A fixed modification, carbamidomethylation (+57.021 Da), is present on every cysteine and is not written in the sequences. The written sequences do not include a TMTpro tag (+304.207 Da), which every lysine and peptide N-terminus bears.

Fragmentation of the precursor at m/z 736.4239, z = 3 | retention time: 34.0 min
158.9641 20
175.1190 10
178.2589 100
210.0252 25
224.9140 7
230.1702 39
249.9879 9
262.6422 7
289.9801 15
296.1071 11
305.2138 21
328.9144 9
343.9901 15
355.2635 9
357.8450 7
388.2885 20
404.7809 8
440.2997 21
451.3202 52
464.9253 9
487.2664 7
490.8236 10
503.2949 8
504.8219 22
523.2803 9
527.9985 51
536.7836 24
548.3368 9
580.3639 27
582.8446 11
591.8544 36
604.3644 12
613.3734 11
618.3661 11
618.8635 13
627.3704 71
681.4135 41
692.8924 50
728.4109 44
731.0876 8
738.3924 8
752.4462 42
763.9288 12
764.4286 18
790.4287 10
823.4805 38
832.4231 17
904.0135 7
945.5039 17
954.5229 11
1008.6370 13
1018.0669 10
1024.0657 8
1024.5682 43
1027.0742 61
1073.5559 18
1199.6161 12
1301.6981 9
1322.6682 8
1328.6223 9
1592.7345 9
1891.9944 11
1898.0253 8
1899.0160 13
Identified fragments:
tag ion 305.2138
b2^2+ 404.7809
b3^2+ 440.2997
y1 451.3202
b4^2+ 504.8219
b5^2+ 548.3368
y2 580.3639
b6-H2O^2+ 582.8446
b6^2+ 591.8544
b7-H2O^2+ 618.3661
b7-NH3^2+ 618.8635
b7^2+ 627.3704
y3 681.4135
b8^2+ 692.8924
b9^2+ 728.4109
y4 752.4462
b10^2+ 763.9288
b10^2+ 13C 764.4286
y5 823.4805
y6 954.5229
b4 1008.6370
y9 1199.6161
Best match: KAAESSAMAATEK [99%]
PTMs: only the fixed ones
Calculated mass: 2206.2449 Da
Matched intensity: 45%
Cleavages seen: 11 of 12
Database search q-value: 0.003
Protein's organism: Mus musculus
Termini: one end was not made by the enzyme
Order taken from the database: K1-A2

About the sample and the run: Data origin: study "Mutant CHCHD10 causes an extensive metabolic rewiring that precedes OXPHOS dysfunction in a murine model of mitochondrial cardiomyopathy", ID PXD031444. Organism(s): Mus musculus. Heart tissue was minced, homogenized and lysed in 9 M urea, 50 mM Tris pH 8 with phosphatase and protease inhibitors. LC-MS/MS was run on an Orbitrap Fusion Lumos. The sample: material: heart. Proteins were cut into peptides with trypsin. These are HCD spectra acquired on Orbitrap Fusion Lumos.